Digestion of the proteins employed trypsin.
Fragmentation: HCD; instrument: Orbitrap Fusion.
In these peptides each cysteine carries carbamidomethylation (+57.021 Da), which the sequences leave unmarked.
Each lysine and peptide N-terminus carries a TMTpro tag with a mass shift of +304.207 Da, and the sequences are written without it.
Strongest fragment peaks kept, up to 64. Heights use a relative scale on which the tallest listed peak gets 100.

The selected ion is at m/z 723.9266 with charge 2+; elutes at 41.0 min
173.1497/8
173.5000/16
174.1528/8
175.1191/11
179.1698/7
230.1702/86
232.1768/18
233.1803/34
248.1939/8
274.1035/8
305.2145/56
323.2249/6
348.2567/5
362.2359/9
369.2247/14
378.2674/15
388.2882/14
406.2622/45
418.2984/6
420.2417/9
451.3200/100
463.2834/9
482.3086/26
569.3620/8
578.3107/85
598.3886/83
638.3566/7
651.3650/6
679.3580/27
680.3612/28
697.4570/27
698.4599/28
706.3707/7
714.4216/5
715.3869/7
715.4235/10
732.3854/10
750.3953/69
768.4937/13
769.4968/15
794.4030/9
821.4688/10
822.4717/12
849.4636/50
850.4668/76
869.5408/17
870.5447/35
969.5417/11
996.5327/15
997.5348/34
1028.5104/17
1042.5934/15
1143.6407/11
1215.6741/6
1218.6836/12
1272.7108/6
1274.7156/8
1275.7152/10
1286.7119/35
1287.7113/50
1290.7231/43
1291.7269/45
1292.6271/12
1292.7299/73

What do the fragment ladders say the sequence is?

Precursor (2+) at m/z 723.9266: neutral mass 1445.839 Da.

The y-ion series, read from the C-terminus, with a start of 19.018 (water plus a proton):
y1 451.3200: +432.3022 = K(+304.21)
y2 598.3886: +147.0686 = F
y3 697.4570: +99.0684 = V
y4 768.4937: +71.0367 = A
y5 869.5408: +101.0471 = T
Subtracting the last y ion from MH+: 577.31 = possibly C(+57.02) + L/I, or S + W, after taking off the terminal +304.21 (order not shown)

b ladder (N-terminus first), start = proton (1.007):
b1 406.2622: +405.2549 = T with the terminal +304.21
b2 463.2834: +57.0212 = G
b3 578.3107: +115.0273 = D
b4 679.3580: +101.0473 = T
b5 750.3953: +71.0373 = A
b6 849.4636: +99.0683 = V
b7 996.5327: +147.0691 = F
From the last b ion to the whole peptide (MH+ - H2O): 432.30 = K(+304.21)

Result: TGDTAVFK, 1445.838 Da (calculated).

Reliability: near certain
Labelled peaks: internal-GDT at 274.1035, tag ion at 305.2145, a1 at 378.2674, b1 at 406.2622, y1 at 451.3200, b2 at 463.2834, b3 at 578.3107, y2 at 598.3886, a4 at 651.3650, b4 at 679.3580, y3 at 697.4570, b5-H2O at 732.3854, b5 at 750.3953, y4 at 768.4937, a6 at 821.4688, b6 at 849.4636, y5 at 869.5408, b7 at 996.5327